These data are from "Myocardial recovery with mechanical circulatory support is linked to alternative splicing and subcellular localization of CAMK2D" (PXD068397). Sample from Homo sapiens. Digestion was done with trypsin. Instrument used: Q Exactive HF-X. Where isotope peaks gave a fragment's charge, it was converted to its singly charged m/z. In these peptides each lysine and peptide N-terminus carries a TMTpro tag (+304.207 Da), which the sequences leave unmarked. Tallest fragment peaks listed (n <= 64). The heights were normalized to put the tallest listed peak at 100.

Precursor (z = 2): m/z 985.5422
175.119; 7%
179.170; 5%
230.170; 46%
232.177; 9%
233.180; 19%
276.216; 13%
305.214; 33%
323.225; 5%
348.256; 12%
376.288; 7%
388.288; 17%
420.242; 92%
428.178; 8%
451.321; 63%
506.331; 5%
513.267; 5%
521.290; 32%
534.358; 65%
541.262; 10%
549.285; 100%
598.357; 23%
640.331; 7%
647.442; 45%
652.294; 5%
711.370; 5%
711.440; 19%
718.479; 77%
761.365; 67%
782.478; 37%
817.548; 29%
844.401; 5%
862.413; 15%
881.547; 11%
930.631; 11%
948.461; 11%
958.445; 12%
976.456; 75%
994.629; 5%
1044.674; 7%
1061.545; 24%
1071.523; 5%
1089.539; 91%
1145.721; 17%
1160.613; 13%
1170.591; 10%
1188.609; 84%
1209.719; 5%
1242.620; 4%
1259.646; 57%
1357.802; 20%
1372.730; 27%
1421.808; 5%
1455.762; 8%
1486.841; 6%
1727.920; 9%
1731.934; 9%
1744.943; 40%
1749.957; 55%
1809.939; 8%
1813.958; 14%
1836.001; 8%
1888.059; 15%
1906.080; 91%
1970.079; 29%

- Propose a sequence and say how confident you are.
  - DEPDTNLVALM[Oxidation]K [0.99]

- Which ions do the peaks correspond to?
  - cleaved tag, 305.214
- b1, 420.242
- internal-PDTN, 428.178
- y1, 451.321
- a2, 521.290
- y2-64, 534.358
- internal-PDTNL, 541.262
- b2, 549.285
- y2, 598.357
- internal-PDTNLV, 640.331
- y3-64, 647.442
- y3, 711.440
- y4-64, 718.479
- b4, 761.365
- y4, 782.478
- y5-64, 817.548
- b5-18, 844.401
- b5, 862.413
- y5, 881.547
- y6-64, 930.631
- a6, 948.461
- b6-18, 958.445
- b6, 976.456
- y6, 994.629
- y7-64, 1044.674
- a7, 1061.545
- b7-18, 1071.523
- b7, 1089.539
- y8-64, 1145.721
- a8, 1160.613
- b8-18, 1170.591
- b8, 1188.609
- y8, 1209.719
- b9-17, 1242.620
- b9, 1259.646
- y10-64, 1357.802
- b10, 1372.730
- y10, 1421.808
- b11-64, 1455.762
- y11-64, 1486.841
- precursor, 1970.079

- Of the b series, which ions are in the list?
  b1, b2, b4, b5, b6, b7, b8, b9 and b10.